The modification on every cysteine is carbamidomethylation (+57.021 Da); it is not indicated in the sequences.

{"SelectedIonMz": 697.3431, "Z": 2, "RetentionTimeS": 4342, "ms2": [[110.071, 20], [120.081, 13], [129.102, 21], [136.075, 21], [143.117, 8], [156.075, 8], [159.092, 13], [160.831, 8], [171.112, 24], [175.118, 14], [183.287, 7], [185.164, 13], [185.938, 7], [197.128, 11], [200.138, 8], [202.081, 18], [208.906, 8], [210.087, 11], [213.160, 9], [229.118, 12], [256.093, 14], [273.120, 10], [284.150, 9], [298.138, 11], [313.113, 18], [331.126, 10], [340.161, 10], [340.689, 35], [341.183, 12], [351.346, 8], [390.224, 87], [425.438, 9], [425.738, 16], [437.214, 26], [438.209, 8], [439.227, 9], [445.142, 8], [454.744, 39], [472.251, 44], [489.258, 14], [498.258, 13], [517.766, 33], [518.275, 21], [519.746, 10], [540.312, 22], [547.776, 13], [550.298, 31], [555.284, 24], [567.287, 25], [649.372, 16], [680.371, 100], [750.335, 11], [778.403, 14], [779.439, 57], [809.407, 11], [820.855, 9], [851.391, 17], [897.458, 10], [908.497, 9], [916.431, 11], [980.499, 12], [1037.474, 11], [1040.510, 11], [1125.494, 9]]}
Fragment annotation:
* 136.075 = immonium Y
* 143.117 = a2
* 159.092 = immonium W
* 171.112 = b2
* 175.118 = y1
* 472.251 = y4
* 750.335 = y6
* 851.391 = y7
* 1037.474 = y8
Candidate: AVVSWTYDPAER, good
Mods: none | Mass error: +3.1 ppm | Backbone bonds with an ion: 6 of 11 | Neutral mass: 1392.672 Da | Order taken from the database: A1-V2, V3-S4, Y7-D8, P9-E11

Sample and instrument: The sample comes from Arabidopsis thaliana. Sample details: genotype: PRR9:PRR9-GFP transgenic; material: seedlings; treatment: blue light 40 µmol m-2 s-1; time: 5 h blue light from ZT0 (ZT5); medium: MS medium with 3% sucrose; extract: GFP-Trap immunoprecipitation of PRR9-GFP, on-bead trypsin digest. Peptides were produced with trypsin as the protease. Spectra from Orbitrap Fusion Lumos, fragmentation method HCD.